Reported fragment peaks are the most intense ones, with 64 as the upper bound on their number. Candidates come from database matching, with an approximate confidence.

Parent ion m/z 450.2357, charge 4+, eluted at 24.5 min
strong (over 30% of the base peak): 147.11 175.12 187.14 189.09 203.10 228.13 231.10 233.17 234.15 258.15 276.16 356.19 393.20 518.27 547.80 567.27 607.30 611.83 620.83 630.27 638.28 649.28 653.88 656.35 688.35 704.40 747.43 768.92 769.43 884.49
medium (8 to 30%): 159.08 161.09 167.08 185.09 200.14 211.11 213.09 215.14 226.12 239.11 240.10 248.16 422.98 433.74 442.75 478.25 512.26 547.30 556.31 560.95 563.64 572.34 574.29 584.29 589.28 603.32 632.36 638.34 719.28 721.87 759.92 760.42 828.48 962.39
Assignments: 147.11: y1, 276.16: y2, 203.10: y3(2+), 747.43: y6, 884.49: y7, 442.75: y7(2+), 556.31: y9(2+), 620.83: y10(2+), 656.35: y11(2+), 721.87: y12(2+), 228.13: b2, 356.19: b3, 258.15: y2-H2O, 433.74: y7-H2O(2+), 547.30: y9-H2O(2+), 547.80: y9-NH3(2+), 611.83: y10-H2O(2+), 211.11: b2-NH3, 200.14: a2
Peptide call: VQQMAEQVHTLKEEK
How sure: confident
Alternatives: none in contention
Molecular formula: C76H128N22O26S
Calculated monoisotopic mass: 1796.9091 Da
Precursor mass error: +2.6 ppm
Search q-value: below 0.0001
Taxon: Cricetulus griseus
Observed mass: 1796.914 Da
Order taken from the database: V1-Q2, Q7-V8, T10-K12

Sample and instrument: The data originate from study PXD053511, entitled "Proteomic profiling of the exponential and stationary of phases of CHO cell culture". The sample material stems from Cricetulus griseus. Digestion was done with trypsin. MS/MS on Orbitrap Eclipse, fragmentation by HCD.